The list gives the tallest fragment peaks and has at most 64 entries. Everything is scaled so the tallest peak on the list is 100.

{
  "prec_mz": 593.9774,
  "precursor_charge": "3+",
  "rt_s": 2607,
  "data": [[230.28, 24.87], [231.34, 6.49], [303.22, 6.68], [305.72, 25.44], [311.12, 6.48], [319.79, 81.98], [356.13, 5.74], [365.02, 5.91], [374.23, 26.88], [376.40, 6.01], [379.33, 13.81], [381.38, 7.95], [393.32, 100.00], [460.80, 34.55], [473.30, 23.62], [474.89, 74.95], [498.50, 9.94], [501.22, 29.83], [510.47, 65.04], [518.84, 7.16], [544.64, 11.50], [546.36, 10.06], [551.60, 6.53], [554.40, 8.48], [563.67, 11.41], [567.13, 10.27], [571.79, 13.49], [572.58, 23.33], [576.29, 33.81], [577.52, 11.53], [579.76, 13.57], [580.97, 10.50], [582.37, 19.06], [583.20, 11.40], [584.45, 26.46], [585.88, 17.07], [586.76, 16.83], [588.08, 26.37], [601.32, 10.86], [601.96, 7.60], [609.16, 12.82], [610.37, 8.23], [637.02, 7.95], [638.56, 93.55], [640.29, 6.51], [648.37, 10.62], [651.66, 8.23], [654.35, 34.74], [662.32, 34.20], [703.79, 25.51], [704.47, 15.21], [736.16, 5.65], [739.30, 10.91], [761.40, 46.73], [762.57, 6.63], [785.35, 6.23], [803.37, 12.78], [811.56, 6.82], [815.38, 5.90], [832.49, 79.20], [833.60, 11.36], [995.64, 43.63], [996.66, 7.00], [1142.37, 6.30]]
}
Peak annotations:
mz,ion
303.22,y2
374.23,y3
473.30,y4
601.32,y5
761.40,y6
381.38,y6++
832.49,y7
995.64,y8
498.50,y8++
571.79,y9++
640.29,y10++
319.79,b4++
785.35,b5
393.32,b5++
474.89,b6++
510.47,b7++
654.35,b9++
703.79,b10++
739.30,b11++
803.37,b12++
815.38,y7-NH3
501.22,b3 or b7-H2O++
588.08,p-H2O+++
762.57,y6 13C
833.60,y7 13C
996.66,y8 13C
Hits:
1) [TMT6plex]-ITGHFYAC[Carbamidomethyl]QVAQR [0.99]
Modifications: a TMT 6/10/11-plex tag on the N-terminus and carbamidomethylation on C8
Molecular formula: C76[13C]4H123N22[15N]O21S
Precursor mass error: +0.8 ppm
Intensity explained: 57%
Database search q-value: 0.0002
From protein: Insulin-like growth factor 2 mRNA-binding protein 3 (IGF2BP3, O00425)
Residues the ladder does not order: I1-G3

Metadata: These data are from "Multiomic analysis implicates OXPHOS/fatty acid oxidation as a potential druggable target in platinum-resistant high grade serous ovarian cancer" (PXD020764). Source organism: Homo sapiens. Sample conditions: material: cells; health: high grade serous ovarian cancer; extract: acetyl-lysine peptide enrichment (acetylome); multiplexed conditions: cell line pairs (platinum-sensitive and resistant), carboplatin 8 h, 24 h or vehicle, plus bridge channel. The protein sample was treated with trypsin for digestion. Fragmentation by CID; spectra measured on Orbitrap Fusion. Low-resolution MS/MS; allow 0.5 m/z on fragment masses.